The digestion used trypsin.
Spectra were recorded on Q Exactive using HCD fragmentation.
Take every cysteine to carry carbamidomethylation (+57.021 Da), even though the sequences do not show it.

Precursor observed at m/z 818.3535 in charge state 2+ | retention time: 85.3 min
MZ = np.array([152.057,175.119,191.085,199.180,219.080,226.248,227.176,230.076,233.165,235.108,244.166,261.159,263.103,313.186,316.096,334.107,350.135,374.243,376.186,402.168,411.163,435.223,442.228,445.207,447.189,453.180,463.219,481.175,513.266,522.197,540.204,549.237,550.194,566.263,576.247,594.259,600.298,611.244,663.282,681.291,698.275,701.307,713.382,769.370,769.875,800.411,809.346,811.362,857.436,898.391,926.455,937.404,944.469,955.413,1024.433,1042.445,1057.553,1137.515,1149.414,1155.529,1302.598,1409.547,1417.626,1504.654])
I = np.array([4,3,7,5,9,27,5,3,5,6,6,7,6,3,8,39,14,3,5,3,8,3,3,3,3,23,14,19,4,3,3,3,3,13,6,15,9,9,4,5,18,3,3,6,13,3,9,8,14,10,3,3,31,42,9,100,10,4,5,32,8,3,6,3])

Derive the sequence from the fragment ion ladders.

Since the precursor at m/z 818.3535 has charge 2+, its neutral mass is 1634.692 Da.

Stepping through the y ions from the C-terminus, beginning from water plus a proton (19.018):
y2 244.166: +225.148 = possibly K + P (order not shown)
y3 411.163: +166.997 = S(+79.97)
y4 540.204: +129.041 = E
y5 611.244: +71.040 = A
y6 698.275: +87.031 = S
y7 811.362: +113.087 = L/I
y8 898.391: +87.029 = S
y9 955.413: +57.022 = G
y10 1042.445: +87.032 = S
y11 1155.529: +113.084 = L/I
y12 1302.598: +147.069 = F
y13 1417.626: +115.028 = D
y14 1504.654: +87.028 = S
Spacing between the final y ion and MH+: 131.05 = M

b-ion ladder, read starting at the N-terminus, from a single proton (1.007):
b2 219.080: +218.073 = possibly A + M(+15.99), or M + S (order not shown)
b3 334.107: +115.027 = D
b4 481.175: +147.068 = F
b5 594.259: +113.084 = L/I
b6 681.291: +87.032 = S

These singly charged ions give only part of the sequence: MSDFLSGSLSAES[+79.9663]<gap 225.148>. L = Leu or Ile.

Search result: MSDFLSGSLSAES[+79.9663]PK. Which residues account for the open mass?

225.148: PK, 225.148 by calculation
Calculated mass 1634.690 Da; observed 1634.692 Da.

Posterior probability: 99%
Matched peaks:
mz,ion
1042.445,y10
955.413,y9
334.107,b3
1155.529,y11
944.469,y10-H3PO4
453.180,a4
481.175,b4
698.275,y6
594.259,b5
350.135,int. SDF
857.436,y9-H3PO4
463.219,int. SDFL
566.263,a5
898.391,y8
1057.553,y11-H3PO4
1024.433,y10-H2O
219.080,b2
600.298,y6-H3PO4
809.346,parent-H2O²⁺
611.244,y5
316.096,b3-H2O
1302.598,y12
811.362,y7
411.163,y3
261.159,int. FL
191.085,a2
576.247,b5-H2O
235.108,int. DF-CO
1417.626,y13
244.166,y2
769.370,parent-H3PO4²⁺
263.103,int. DF
376.186,int. DFL
681.291,b6
233.165,int. FL-CO
663.282,b6-H2O
513.266,y5-H3PO4
1137.515,y11-H2O
1504.654,y14
937.404,y9-H2O
800.411,y8-H3PO4
540.204,y4
442.228,y4-H3PO4
522.197,y4-H2O
713.382,y7-H3PO4
313.186,y3-H3PO4